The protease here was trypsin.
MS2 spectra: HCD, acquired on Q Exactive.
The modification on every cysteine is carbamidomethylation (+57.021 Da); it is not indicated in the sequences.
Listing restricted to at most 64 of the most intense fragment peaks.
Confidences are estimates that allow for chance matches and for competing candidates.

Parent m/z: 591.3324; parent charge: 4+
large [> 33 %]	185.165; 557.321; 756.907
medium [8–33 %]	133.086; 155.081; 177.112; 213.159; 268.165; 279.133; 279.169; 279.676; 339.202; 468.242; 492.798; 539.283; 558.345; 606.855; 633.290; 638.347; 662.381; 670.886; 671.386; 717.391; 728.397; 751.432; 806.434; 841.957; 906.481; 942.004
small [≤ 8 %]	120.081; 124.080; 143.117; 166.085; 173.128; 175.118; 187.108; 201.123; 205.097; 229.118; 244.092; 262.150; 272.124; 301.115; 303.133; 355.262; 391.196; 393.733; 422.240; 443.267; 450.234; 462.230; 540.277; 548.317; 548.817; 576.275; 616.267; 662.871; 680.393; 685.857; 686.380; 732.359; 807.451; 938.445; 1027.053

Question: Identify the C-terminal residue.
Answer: It is arginine (R).

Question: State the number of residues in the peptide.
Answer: A total of 23 residues.

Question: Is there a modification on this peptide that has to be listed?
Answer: The answer is no.

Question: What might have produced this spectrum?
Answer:
* VLPGIAEAVGDQVEVVLDGGIRR: very high, 99%

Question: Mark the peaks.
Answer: 155.081 [PG internal], 175.118 [y1], 185.165 [a2], 201.123 [VE-CO internal], 213.159 [b2], 229.118 [VE internal], 244.092 [DQ internal], 268.165 [LPG internal], 272.124 [AEA internal], 279.676 [y5^2], 301.115 [GDQ internal], 339.202 [PGIA internal], 393.733 [y7^2], 443.267 [y8^2], 468.242 [PGIAE internal], 492.798 [y9^2], 539.283 [PGIAEA internal], 548.317 [y10-H2O^2], 548.817 [y10-H2O^2 iso1], 557.321 [y10^2], 558.345 [y5], 606.855 [y11^2], 662.381 [b7-H2O], 670.886 [y12^2], 671.386 [y12^2 iso1], 680.393 [b7], 717.391 [y21^3], 728.397 [y13^2], 751.432 [b8], 756.907 [y14^2], 806.434 [y15^2], 841.957 [y16^2], 906.481 [y17^2], 942.004 [y18^2], 1027.053 [y20^2]

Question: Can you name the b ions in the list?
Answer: b2, b7 and b8.

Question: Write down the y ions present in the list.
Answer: y1, y5, y7, y8, y9, y10, y11, y12, y13, y14, y15, y16, y17, y18, y20 and y21.